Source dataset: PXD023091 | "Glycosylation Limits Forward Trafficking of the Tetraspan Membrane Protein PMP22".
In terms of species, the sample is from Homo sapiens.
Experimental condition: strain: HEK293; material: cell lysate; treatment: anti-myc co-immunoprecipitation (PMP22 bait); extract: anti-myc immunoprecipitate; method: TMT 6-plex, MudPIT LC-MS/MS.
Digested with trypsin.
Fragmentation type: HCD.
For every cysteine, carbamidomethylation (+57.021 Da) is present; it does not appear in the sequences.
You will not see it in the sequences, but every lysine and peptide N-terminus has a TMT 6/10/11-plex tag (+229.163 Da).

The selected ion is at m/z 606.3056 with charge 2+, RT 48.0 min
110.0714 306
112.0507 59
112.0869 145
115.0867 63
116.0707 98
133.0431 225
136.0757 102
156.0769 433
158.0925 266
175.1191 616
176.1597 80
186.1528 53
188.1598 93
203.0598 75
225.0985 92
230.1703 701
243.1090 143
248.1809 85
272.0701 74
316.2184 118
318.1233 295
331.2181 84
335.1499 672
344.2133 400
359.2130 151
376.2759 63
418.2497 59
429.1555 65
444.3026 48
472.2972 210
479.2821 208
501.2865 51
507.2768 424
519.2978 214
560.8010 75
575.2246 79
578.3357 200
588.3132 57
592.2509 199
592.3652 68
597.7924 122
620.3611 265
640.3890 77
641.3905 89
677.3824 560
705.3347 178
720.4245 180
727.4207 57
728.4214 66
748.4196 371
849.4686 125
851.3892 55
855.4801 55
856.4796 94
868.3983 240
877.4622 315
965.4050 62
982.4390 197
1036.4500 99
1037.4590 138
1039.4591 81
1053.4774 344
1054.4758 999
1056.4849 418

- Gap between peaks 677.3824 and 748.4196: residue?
  The spacing of 71.0372 matches alanine (A), whose residue mass is 71.0371.

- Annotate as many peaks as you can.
  Imm-R-NH3	112.0869
Imm-C(cam)	133.0431
Imm-Y	136.0757
y1-NH3+	158.0925
y1+	175.1191
tag ion	230.1703
a1+	316.2184
y2-NH3+	318.1233
y2+	335.1499
b1+	344.2133
a2+	479.2821
b2+	507.2768
y5-NH3+	575.2246
y5+	592.2509
a3+	592.3652
parent-NH3++	597.7924
b3+	620.3611
b4+	677.3824
y6+	705.3347
a5+	720.4245
b5+	748.4196
a6+	849.4686
y7+	868.3983
b6+	877.4622

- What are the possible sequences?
  NYLGAECR
Conf.: 99%

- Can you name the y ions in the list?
  y1, y2, y5, y6 and y7.